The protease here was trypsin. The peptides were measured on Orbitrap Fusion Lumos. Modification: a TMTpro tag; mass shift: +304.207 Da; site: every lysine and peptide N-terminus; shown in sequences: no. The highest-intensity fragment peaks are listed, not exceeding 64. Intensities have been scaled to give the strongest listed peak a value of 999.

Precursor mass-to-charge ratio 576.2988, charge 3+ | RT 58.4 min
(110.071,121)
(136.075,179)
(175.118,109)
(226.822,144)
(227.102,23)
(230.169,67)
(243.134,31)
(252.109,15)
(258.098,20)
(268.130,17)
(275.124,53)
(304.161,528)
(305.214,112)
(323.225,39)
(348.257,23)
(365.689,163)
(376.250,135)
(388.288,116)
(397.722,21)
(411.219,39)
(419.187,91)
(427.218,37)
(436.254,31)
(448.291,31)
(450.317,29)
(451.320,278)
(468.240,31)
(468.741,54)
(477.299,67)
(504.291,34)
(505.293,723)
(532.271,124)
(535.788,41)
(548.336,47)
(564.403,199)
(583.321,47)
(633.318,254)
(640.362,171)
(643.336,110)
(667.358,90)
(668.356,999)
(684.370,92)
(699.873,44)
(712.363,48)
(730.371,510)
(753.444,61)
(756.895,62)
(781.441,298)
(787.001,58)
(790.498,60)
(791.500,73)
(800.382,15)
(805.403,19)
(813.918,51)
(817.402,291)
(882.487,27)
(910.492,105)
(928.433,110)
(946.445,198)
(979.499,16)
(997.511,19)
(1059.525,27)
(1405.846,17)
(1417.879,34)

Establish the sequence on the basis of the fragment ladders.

At charge 3+, a precursor m/z of 576.2988 gives a neutral mass of 1725.875 Da.

y series, reading in from the C-terminus, initial value water plus a proton (19.018):
y1 175.118: +156.100 = R
y2 304.161: +129.043 = E
y3 419.187: +115.026 = D
y4 532.271: +113.084 = L/I
y5 633.318: +101.047 = T
y6 730.371: +97.053 = P
y7 817.402: +87.031 = S
y8 946.445: +129.043 = E
y9 1059.525: +113.080 = L/I
Last y ion to whole peptide (MH+): 667.36 = residues left unassigned

b ladder from the N-terminus, baseline proton = 1.007:
b1 376.250: +375.243 = A with the terminal +304.21
b2 505.293: +129.043 = E
b3 668.356: +163.063 = Y
b4 781.441: +113.085 = L/I
b6 997.511: +216.070 = a gap consistent with D + T, or E + S

Peptide: AEYLESPTIDER | calculated mass: 1725.875 Da. The ladders do not distinguish L from I.

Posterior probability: 0.99
Explained peaks:
m/z 175.118: y1
m/z 304.161: y2
m/z 419.187: y3
m/z 532.271: y4
m/z 633.318: y5
m/z 730.371: y6
m/z 365.689: y6²⁺
m/z 817.402: y7
m/z 946.445: y8
m/z 1059.525: y9
m/z 376.250: b1
m/z 505.293: b2
m/z 668.356: b3
m/z 781.441: b4
m/z 997.511: b6
m/z 712.363: y6-H2O
m/z 800.382: y7-NH3
m/z 928.433: y8-H2O
m/z 979.499: b6-H2O
m/z 348.257: a1
m/z 477.299: a2
m/z 640.362: a3
m/z 753.444: a4
m/z 243.134: internal-LE
m/z 427.218: internal-LESP
m/z 136.075: Imm-Y
m/z 305.214: tag ion